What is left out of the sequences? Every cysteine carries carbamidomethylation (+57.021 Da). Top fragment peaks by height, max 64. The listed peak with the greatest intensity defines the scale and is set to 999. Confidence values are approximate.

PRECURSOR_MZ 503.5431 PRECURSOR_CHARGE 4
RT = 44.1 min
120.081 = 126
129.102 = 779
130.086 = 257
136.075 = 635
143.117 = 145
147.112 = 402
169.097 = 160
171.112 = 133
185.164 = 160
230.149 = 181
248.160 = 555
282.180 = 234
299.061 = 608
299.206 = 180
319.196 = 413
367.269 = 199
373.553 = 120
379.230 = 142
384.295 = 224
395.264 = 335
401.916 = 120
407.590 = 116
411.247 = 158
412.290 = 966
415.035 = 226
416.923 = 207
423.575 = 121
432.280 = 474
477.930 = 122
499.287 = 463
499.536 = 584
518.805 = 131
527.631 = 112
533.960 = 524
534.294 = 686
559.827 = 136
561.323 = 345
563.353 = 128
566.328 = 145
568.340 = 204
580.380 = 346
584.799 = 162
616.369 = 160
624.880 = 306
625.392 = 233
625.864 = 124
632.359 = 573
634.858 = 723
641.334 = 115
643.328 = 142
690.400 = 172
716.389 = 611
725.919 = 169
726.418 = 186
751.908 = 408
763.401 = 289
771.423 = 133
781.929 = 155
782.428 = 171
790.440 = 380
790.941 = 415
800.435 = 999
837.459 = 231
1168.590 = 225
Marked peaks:
147.112  y1
248.160  y2
319.196  y3
432.280  y4
561.323  y5
632.359  y6
763.401  y7
566.328  y10^2
634.858  y11^2
423.575  y11^3
716.389  y12^2
477.930  y12^3
751.908  y13^2
800.435  y14^2
533.960  y14^3
299.206  b3
412.290  b4
580.380  b6
518.805  b9^2
568.340  b10^2
379.230  b10^3
624.880  b11^2
416.923  b11^3
690.400  b12^2
725.919  b13^2
790.440  b14^2
129.102  y1-H2O
130.086  y1-NH3
230.149  y2-H2O
169.097  b2-NH3
282.180  b3-NH3
395.264  b4-NH3
563.353  b6-NH3
726.418  b7-NH3
559.827  b10-NH3^2
616.369  b11-NH3^2
781.929  b14-NH3^2
384.295  a4
499.287  prec-NH3^4
143.117  int(GL-CO)
171.112  int(GL)
136.075  immonium Y
499.536  prec-NH3^4+i
534.294  y14^3+i
782.428  b14-NH3^2+i
790.941  b14^2+i
Sequence: KGLIPAYHRVIMAELATK, probability 99%
Mods: none
Chemical formula: C92H155N25O23S
Error: -0.8 ppm
Intensity explained: 83%
Cleavages seen: 15 of 17
Order not shown by the fragments: K1-L3

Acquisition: The sample analysed here came from Homo sapiens. Digestion was done with trypsin. The peptide ions were fragmented by HCD.